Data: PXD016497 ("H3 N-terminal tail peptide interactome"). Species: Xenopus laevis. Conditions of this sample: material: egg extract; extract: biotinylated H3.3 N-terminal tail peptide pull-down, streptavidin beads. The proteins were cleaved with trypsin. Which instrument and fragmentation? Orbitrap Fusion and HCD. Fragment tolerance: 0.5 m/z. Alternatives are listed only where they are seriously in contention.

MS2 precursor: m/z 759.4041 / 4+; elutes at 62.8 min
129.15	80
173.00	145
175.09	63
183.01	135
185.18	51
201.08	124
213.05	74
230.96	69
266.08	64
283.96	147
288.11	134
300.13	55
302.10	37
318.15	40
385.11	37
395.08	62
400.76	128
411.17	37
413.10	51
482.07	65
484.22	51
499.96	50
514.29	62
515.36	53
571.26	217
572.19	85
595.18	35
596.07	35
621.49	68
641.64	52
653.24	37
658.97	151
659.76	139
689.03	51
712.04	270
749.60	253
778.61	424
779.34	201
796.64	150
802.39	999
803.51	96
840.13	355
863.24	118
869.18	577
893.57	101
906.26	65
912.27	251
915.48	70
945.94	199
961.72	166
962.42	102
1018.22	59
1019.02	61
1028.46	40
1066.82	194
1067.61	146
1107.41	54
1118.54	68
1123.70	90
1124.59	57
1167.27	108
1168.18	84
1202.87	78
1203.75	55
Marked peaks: y1 at 175.09, y2 at 288.11, y4 at 514.29, y5 at 571.26, y7++ at 400.76, y8 at 915.48, y9 at 1028.46, y17++ at 961.72, y18++ at 1018.22, y19++ at 1066.82, y20++ at 1123.70, y20+++ at 749.60, y21++ at 1167.27, y21+++ at 778.61, y22++ at 1202.87, y22+++ at 802.39, y23+++ at 840.13, y24+++ at 869.18, b2 at 201.08, b3 at 302.10, b2-H2O at 183.01, b3-H2O at 283.96, b4-H2O at 413.10, a2 at 173.00, y5 isotope at 572.19
Top candidate: EATESLASNPIHYRPVAVALDTKGPEIR (near certain, 99%)
Mods: none | Calculated mass: 3033.5883 Da | Precursor error: -0.3 ppm | Bond coverage: 17 of 27 | Order not fixed by the main ion series: E1-A2, H12-A19, T22-K23, P25-E26